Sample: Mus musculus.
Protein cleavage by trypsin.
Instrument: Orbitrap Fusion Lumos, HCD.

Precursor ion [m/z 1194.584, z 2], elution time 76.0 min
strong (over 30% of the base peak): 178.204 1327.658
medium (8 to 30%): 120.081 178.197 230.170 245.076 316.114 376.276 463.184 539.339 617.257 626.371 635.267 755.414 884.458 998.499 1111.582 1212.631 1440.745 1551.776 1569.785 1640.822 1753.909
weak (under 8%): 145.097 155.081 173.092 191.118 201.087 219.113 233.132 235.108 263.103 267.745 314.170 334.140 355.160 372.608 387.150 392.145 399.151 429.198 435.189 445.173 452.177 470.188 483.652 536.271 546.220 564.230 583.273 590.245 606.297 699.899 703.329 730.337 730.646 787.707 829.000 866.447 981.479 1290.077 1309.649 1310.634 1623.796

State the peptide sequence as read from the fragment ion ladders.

The precursor m/z of 1194.584 at charge 2+ translates to a neutral mass of 2387.153 Da.

Starting from water plus a proton (19.018), the y series reads from the C-terminus:
y1 376.276: +357.258 = K(+229.16)
y2 539.339: +163.063 = Y
y3 626.371: +87.032 = S
y4 755.414: +129.043 = E
y5 884.458: +129.044 = E
y6 998.499: +114.041 = N
y7 1111.582: +113.083 = L/I
y8 1212.631: +101.049 = T
y9 1327.658: +115.027 = D
y10 1440.745: +113.087 = L/I
y11 1569.785: +129.040 = E
y12 1640.822: +71.037 = A
y13 1753.909: +113.087 = L/I
MH+ exceeds the last y ion by 634.25, corresponding to a gap, left open

Series: b; read from: N-terminus; start: a proton (1.007):
b2 173.092: +172.085 = a gap (could be A + T, in either order)
b4 435.189: +262.097 = a gap (could be D + F, or M + M, in either order)
b5 564.230: +129.041 = E
b6 635.267: +71.037 = A

Combined: [172.085 Da][262.097 Da]EALAELDTLNEESYK[+229.1629]. These steps give only the mass of each gap. Mass does not tell L from I, so L stands for either.

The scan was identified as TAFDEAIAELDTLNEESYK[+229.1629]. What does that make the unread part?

172.085 = TA (calculated 172.085)
262.097 = FD (calculated 262.095)
Peptide mass: 2387.158 Da (calculated).

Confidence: very strong, 99%
Fragment assignments:
m/z 120.08: imm(F)
m/z 145.10: a2
m/z 155.08: b2-H2O
m/z 173.09: b2
m/z 191.12: internal-AF-CO
m/z 201.09: internal-EA
m/z 219.11: internal-AF
m/z 230.17: tag ion
m/z 235.11: internal-FD-CO
m/z 245.08: internal-DE
m/z 263.10: internal-FD
m/z 314.17: internal-EAI
m/z 316.11: internal-DEA
m/z 334.14: internal-AFD
m/z 376.28: y1
m/z 392.15: internal-FDE
m/z 429.20: internal-DEAI
m/z 435.19: b4
m/z 463.18: internal-AFDE
m/z 539.34: y2
m/z 546.22: b5-H2O
m/z 564.23: b5
m/z 617.26: b6-H2O
m/z 626.37: y3
m/z 635.27: b6
m/z 730.34: b7-H2O
m/z 755.41: y4
m/z 866.45: y5-H2O
m/z 884.46: y5
m/z 981.48: y6-NH3
m/z 998.50: y6
m/z 1111.58: y7
m/z 1212.63: y8
m/z 1309.65: y9-H2O
m/z 1310.63: y9-NH3
m/z 1327.66: y9
m/z 1440.75: y10
m/z 1551.78: y11-H2O
m/z 1569.79: y11
m/z 1623.80: y12-NH3
m/z 1640.82: y12
m/z 1753.91: y13